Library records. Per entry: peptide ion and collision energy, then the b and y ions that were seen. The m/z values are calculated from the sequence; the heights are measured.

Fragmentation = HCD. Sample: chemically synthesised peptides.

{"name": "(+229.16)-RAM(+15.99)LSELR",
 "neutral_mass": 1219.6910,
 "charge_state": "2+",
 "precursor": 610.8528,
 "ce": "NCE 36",
 "mzs": [288.2030,175.1190,933.5025,386.2713,617.3617,1046.5865,417.2456,467.2549,604.3438,835.4342,457.3084,504.2776,523.7969],
 "intensities": [100,43,15,11,4,4,3,3,3,3,2,2,2],
 "label": ["y2","y1","b6","b1","y5","b7","y3","b6^2","b3","y7","b2","y4","b7^2"]}

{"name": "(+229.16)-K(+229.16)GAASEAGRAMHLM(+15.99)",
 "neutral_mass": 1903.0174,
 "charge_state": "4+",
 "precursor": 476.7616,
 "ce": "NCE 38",
 "mzs": [542.6364,496.9501,166.0532,429.5909,501.8029,453.2699,279.1373,437.2816,393.7655,537.3214,322.7284,358.2470,744.9215,294.2177,565.8322,643.8827,580.3311,679.4012,813.4509,416.1962,587.4281],
 "intensities": [100,69,55,30,29,23,20,17,13,12,11,11,11,8,8,5,4,4,4,3,3],
 "label": ["b12^3","b11^3","y1","b9^3","b6^2","b10^3","y2","b5^2","b4^2","b7^2","b2^2","b3^2","b11^2","b1^2","b8^2","b9^2","b13^3","b10^2","b12^2","y3","b1"]}

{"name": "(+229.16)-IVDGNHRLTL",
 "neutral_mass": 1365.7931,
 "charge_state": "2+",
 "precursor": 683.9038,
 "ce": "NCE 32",
 "mzs": [557.3496,810.4581,343.2543,511.2906,1024.5535,618.3565,442.3227,925.4850,728.4140,567.8327,639.3937,865.4730,433.2401,502.3347,614.3711,233.1496],
 "intensities": [100,99,49,42,36,23,17,16,13,9,8,5,4,3,2,1],
 "label": ["b3","y7","b1","b7^2","y9","b9^2","b2","y8","b5","b8^2","y5","b6","b6^2","y4","b4","y2"]}

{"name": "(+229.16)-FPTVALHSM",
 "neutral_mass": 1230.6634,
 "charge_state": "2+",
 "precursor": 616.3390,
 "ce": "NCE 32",
 "mzs": [858.5287,745.4446,374.1493,498.2974,541.8134,674.4075,377.2386,575.3391,855.4393,237.0903,487.2333,558.2704,995.5876],
 "intensities": [100,70,21,20,19,19,13,5,4,3,3,2,1],
 "label": ["b6","b5","y3","b7^2","b8^2","b4","b1","b3","y8","y2","y4","y5","b7"]}

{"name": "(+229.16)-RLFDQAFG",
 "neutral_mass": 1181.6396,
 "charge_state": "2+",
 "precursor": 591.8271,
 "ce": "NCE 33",
 "mzs": [381.2290,480.7769,554.3110,445.2583,223.1077,761.4507,960.5464,889.5093,386.2713,422.2034,646.4238,294.1448,499.3554],
 "intensities": [100,50,36,35,22,14,13,6,3,3,2,1,1],
 "label": ["b4^2","b6^2","b7^2","b5^2","y2","b4","b6","b5","b1","y4","b3","y3","b2"]}

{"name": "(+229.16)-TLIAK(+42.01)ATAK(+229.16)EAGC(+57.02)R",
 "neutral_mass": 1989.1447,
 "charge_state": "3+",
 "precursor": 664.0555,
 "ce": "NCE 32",
 "mzs": [764.4792,463.2082,717.3903,908.5238,444.3019,773.9323,557.3860,175.1190,331.2179,830.4743,628.4232,699.9579,681.8717,798.5287,799.9977,399.7680,596.8189,561.3004,869.5658,828.5084,592.2508,510.7765,1192.6306,475.2580,1121.5935,392.1711,485.8104,949.5087,970.6135],
 "intensities": [100,81,81,69,62,57,56,54,50,49,45,44,37,29,28,25,25,24,21,20,16,14,14,12,12,11,8,8,8],
 "label": ["b10^2","y4","y11^2","b13^2","b2","y12^2","b3","y1","b1","y13^2","b4","b9^2","y10^2","b5","b11^2","b5^2","y9^2","y8^2","b6","b12^2","y5","y7^2","y9","y6^2","y8","y3","b7^2","y6","b7"]}

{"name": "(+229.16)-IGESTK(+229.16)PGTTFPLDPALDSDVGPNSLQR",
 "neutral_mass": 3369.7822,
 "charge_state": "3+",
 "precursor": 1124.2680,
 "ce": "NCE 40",
 "mzs": [1468.7390,870.4792,1072.5382,771.4108,537.8316,715.9164,529.3184,789.4506,952.0325,175.1190,343.2543,1187.5651,665.3926,1074.6559,714.3893,616.3503,717.3980,1300.6492,614.8687,400.2757,503.2936,985.5061,1371.6863,1793.9028,303.1775,1583.7660,416.2616,894.5190,1430.8256,1228.7301,1329.7778,1577.8939,586.3580,837.9770,1421.7428,1903.0577,1696.8501],
 "intensities": [100,85,60,26,24,24,19,19,19,18,18,17,16,16,12,11,10,10,9,7,7,7,7,7,5,5,4,4,4,3,3,3,2,2,2,2,1],
 "label": ["y14","y8","y10","y7","b6^2","b10^2","b3","b11^2","b14^2","y1","b1","y11","b9^2","b6","y6","b4","b5","y12","b8^2","b2","y4","y9","y13","y17","y2","y15","y3","b13^2","b10","b8","b9","b11","b7^2","b12^2","y25^2","b14","y16"]}

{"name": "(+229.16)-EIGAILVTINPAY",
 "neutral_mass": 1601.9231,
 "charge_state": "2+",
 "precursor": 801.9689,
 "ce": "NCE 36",
 "mzs": [713.4395,826.5236,350.1711,600.3555,925.5920,1026.6396,472.2969,253.1183,359.2128,464.2140,529.3184,1253.7666,182.0812,1139.7238],
 "intensities": [100,89,65,47,45,23,12,10,10,9,8,6,4,3],
 "label": ["b5","b6","y3","b4","b7","b8","b2","y2","b1","y4","b3","b10","y1","b9"]}

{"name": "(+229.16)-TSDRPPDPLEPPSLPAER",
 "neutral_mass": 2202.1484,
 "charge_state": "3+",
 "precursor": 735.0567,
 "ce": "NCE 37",
 "mzs": [499.7589,866.4730,1205.6525,669.3486,175.1190,672.3675,533.2769,345.1926,433.7402,769.4203,385.2138,472.2514,809.9174,604.8273,689.3780,835.9467,998.5104,548.2852,717.8749,757.8961,995.5156],
 "intensities": [100,26,22,11,10,8,7,5,5,5,4,4,4,2,2,2,2,1,1,1,1],
 "label": ["b7^2","y8","y11","b10^2","y1","y6","b3","b4^2","y8^2","y7","y7^2","y4","b13^2","b9^2","b4","y15^2","b7","b8^2","b11^2","y14^2","y9"]}

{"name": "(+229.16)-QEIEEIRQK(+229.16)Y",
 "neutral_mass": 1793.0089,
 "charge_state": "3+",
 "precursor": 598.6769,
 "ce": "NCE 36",
 "mzs": [468.7950,858.4406,729.3980,487.2714,600.3555,667.3976,539.3391,654.3797,533.3163,718.9009,358.2288,564.3165,971.5247,597.8376,412.2530,1194.6680,182.0812,936.5828,1065.6254,1436.7947,628.3458,823.4988],
 "intensities": [100,70,51,34,29,28,19,19,16,14,13,12,7,4,3,3,2,2,2,2,1,1],
 "label": ["y5^2","b5","b4","b2","b3","y3","y2","y8^2","y6^2","y9^2","b1","b7^2","b6","y7^2","y4^2","y7","y1","y5","y6","y9","b8^2","y4"]}

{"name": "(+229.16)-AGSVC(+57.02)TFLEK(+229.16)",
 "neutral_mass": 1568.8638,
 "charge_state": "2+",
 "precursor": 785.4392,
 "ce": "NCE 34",
 "mzs": [376.2757,301.2073,505.3183,618.4024,445.2608,1026.5492,1065.5601,1194.6027,866.5185,1269.6710,952.4760,544.3292,805.4075,358.2288,704.3599,765.4708],
 "intensities": [100,72,60,51,42,40,39,38,37,37,32,29,29,28,25,22],
 "label": ["y1","b1","y2","y3","b3","y6","b8","b9","y5","y9","b7","b4","b6","b2","b5","y4"]}

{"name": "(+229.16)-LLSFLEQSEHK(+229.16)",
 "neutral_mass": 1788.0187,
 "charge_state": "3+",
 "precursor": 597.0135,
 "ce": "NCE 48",
 "mzs": [376.2757,543.3704,690.4388,343.2543,456.3383,513.3347,257.1710,803.5228,729.4092,932.5654,642.3773,857.4678],
 "intensities": [100,96,57,53,47,38,25,19,9,9,6,2],
 "label": ["y1","b3","b4","b1","b2","y2","y2^2","b5","y4","b6","y3","y5"]}

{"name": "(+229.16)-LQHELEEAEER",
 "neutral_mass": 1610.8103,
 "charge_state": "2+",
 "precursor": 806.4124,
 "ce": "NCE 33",
 "mzs": [304.1616,343.2543,471.3128,175.1190,1141.5120,504.2412,875.4105,737.4144,1269.5706,1308.6633,554.7955,1004.4531,979.5410,1108.5836,608.3718,633.2839,1437.7059,850.4984,590.3140,1179.6207,654.8353,490.2741,762.3264,425.7528,719.3566,571.2596,433.2041],
 "intensities": [100,75,73,70,53,48,47,46,46,39,35,35,33,33,30,30,29,26,23,23,22,21,15,12,12,5,4],
 "label": ["y2","b1","b2","y1","y9","y4","y7","b4","y10","b9","b7^2","y8","b6","b7","b3","y5","b10","b5","b8^2","b8","b9^2","b6^2","y6","b5^2","b10^2","y9^2","y3"]}

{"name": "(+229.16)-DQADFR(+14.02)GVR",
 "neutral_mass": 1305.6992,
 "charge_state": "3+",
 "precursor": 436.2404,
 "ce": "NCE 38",
 "mzs": [324.7007,659.3198,331.2088,175.1190,473.2557,345.1971,544.2928,481.7620,251.1664,274.1874],
 "intensities": [100,31,18,16,16,14,7,5,1,1],
 "label": ["y5^2","b4","y3","y1","b2","b1","b3","y8^2","y4^2","y2"]}